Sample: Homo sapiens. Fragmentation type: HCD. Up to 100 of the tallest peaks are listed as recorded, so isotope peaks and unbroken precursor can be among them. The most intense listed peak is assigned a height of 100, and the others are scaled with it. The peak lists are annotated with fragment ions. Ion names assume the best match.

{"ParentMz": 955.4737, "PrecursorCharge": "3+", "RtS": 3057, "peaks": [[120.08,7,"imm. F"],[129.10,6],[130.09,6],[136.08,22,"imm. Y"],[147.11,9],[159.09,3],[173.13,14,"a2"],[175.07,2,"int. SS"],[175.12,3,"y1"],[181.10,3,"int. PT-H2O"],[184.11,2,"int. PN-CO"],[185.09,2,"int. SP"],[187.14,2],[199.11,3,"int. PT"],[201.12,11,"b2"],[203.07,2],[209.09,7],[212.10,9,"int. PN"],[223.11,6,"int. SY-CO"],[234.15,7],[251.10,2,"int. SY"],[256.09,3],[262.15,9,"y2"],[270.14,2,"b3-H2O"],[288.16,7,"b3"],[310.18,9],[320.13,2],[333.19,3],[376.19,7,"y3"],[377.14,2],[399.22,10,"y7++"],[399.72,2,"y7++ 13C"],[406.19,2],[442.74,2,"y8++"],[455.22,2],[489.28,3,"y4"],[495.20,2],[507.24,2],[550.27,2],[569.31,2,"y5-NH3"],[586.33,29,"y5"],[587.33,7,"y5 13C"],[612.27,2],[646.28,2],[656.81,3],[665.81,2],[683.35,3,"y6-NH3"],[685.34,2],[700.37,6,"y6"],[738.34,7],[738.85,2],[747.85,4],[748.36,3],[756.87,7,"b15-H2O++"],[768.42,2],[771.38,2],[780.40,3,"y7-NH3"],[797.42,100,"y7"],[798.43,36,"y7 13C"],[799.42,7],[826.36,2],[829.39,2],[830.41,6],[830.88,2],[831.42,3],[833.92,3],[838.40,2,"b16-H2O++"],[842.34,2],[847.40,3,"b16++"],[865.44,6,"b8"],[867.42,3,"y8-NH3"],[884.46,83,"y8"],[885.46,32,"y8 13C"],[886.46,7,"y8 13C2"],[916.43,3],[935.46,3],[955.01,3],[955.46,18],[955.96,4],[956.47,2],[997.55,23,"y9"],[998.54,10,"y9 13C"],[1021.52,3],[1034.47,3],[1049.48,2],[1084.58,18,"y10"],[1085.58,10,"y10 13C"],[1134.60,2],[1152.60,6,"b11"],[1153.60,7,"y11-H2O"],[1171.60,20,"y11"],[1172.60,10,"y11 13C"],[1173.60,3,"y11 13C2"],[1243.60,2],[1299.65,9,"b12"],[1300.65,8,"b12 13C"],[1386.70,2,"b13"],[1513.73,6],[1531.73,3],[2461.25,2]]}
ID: SLSPTLEHSSLFSGSYSSLSPNPLNSR
How sure: 99%
Mods: none | Elemental formula: C124H194N34O44 | Calculated mass: 2863.3988 Da | Intensity explained: 76% | Taxon: Homo sapiens | Observed mass: 2863.399 Da